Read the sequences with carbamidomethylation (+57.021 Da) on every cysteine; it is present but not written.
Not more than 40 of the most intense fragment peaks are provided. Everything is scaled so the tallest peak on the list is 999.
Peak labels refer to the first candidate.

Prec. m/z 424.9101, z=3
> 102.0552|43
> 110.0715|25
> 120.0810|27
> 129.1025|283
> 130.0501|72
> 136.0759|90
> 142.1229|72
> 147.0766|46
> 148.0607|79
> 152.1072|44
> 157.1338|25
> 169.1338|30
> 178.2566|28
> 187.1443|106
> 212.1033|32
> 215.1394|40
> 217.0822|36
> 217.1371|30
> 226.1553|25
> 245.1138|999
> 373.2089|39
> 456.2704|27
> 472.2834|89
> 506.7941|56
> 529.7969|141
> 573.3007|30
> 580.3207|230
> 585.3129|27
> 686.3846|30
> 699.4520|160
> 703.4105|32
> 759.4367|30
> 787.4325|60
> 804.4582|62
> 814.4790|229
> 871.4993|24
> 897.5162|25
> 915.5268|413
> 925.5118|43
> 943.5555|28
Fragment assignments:
| m/z | ion |
|---|---|
| 148.0607 | y1 |
| 245.1138 | y2 |
| 373.2089 | y3 |
| 943.5555 | y8 |
| 472.2834 | y8^2 |
| 529.7969 | y9^2 |
| 580.3207 | y10^2 |
| 215.1394 | b2 |
| 686.3846 | b6 |
| 787.4325 | b7 |
| 130.0501 | y1-H2O |
| 187.1443 | a2 |
| 759.4367 | a7 |
| 217.0822 | int TD |
| 226.1553 | int KP |
| 102.0552 | E immonium |
Ranking:
1. LTDSLRTLKPE	0.98
Modified residues: none
Elemental formula: C55H97N15O19
Precursor mass error: -0.0 ppm
Share of listed intensity explained: 52%
Backbone bonds with an ion: 8 of 10
Source protein: Ribosome biogenesis protein NOP53 (NOP53, Q9NZM5)
Protein's organism: Homo sapiens
Order taken from the database: S4-R6

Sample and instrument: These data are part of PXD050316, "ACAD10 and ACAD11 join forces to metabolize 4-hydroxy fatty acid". The sample derives from Homo sapiens. The study examines how ACAD10 and ACAD11 metabolize 4-hydroxy fatty acids and how ACAD10 is internally cleaved during maturation. This dataset contains proteomic analysis of HA-tagged ACAD10 pulled down from HepG2 cells, used to map the internal cleavage site of ACAD10 by searching with trypsin or GluC (semi-specific) digestion settings. Experimental condition: material: cell lysate affinity pull-down; extract: anti-HA pull-down. The digest was prepared with Glu-C. Acquired on Orbitrap Fusion Lumos with HCD.